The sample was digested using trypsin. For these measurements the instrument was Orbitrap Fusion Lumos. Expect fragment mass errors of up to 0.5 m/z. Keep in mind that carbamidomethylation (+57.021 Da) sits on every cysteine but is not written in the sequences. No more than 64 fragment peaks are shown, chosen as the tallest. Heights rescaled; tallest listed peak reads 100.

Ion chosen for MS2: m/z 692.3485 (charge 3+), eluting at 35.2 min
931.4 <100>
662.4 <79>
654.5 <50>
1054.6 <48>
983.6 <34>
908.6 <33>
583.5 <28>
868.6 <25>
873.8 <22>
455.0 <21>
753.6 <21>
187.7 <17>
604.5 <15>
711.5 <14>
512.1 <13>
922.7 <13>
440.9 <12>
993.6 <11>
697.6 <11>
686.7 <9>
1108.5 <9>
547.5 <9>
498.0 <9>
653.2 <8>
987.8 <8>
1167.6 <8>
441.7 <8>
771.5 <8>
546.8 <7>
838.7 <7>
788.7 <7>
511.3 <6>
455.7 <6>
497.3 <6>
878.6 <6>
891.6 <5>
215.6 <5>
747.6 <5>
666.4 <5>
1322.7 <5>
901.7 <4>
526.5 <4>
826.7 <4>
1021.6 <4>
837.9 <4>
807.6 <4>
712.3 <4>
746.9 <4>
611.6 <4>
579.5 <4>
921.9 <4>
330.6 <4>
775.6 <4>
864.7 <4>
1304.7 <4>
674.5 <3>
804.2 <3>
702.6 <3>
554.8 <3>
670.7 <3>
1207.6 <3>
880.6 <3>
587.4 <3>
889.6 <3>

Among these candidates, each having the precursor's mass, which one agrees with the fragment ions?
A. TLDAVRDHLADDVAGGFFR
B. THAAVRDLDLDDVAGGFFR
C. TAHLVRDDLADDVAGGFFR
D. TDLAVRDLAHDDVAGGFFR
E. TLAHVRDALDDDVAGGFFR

Answer A: TLDAVRDHLADDVAGGFFR. b and y ion matches: 29 for A, 17 for B, 22 for C, 22 for D and 18 for E.

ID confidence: 99%
Peaks accounted for: 455.0: b8++, 526.5: y4+, 546.8: b10++, 583.5: y5+, 604.5: b11++, 653.2: y12++ or b12-H2O++, 654.5: y6+, 686.7: parent-H2O+++, 711.5: b13++, 746.9: b14++, 753.6: y7+, 771.5: b7+, 775.6: b15++, 788.7: y14++, 804.2: b16++, 837.9: y15++, 864.7: y16-H2O++, 868.6: y8+, 873.8: y16++, 880.6: a8+, 891.6: b8-NH3+, 908.6: b8+, 931.4: y17++, 983.6: y9+, 987.8: y18++, 1021.6: b9+, 1054.6: y10+, 1167.6: y11+, 1207.6: b11+, 1322.7: b12+